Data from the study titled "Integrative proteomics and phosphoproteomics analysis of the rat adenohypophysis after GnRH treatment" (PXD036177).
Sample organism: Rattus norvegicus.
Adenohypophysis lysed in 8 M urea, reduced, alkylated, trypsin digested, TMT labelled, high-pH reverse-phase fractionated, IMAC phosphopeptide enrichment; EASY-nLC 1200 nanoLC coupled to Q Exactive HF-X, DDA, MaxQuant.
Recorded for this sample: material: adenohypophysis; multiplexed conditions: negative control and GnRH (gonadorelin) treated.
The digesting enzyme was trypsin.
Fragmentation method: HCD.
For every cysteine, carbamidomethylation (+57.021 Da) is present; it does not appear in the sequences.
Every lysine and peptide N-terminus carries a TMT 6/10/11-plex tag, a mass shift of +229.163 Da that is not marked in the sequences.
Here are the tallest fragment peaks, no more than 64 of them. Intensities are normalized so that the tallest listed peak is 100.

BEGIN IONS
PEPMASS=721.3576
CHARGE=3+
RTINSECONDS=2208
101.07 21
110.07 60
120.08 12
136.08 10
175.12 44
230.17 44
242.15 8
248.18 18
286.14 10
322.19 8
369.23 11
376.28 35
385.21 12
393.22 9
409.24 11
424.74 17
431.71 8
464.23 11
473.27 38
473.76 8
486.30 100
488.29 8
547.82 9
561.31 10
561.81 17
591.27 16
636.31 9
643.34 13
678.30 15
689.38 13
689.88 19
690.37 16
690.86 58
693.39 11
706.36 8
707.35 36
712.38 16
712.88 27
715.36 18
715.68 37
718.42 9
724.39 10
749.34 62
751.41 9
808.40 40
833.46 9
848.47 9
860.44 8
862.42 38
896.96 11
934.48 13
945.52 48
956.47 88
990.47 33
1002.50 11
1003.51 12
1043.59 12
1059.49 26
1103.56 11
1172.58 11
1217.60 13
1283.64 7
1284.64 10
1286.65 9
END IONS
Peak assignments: y1 175.12, y3 393.22, y5 636.31, y6 707.35, y7 808.40, y9 1059.49, y10 1172.58, b3 591.27, b4 678.30, b5 749.34, b6 862.42, b7 990.47, b8 1103.56, b9 1217.60, y8-H2O²⁺ 464.23, prec-H2O³⁺ 715.36, prec-NH3³⁺ 715.68, imm Q 101.07, imm H 110.07, imm F 120.08, intact tag 230.17
Possible peptides:
* MDDSALQLNHTANEFAR, probability 0.99
Chemical formula: C88[13C]4H145N26[15N]O31S; Calculated monoisotopic mass: 2161.0425 Da; Matched intensity: 42%; Bonds covered: 12 of 16; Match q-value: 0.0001; Observed mass: 2161.051 Da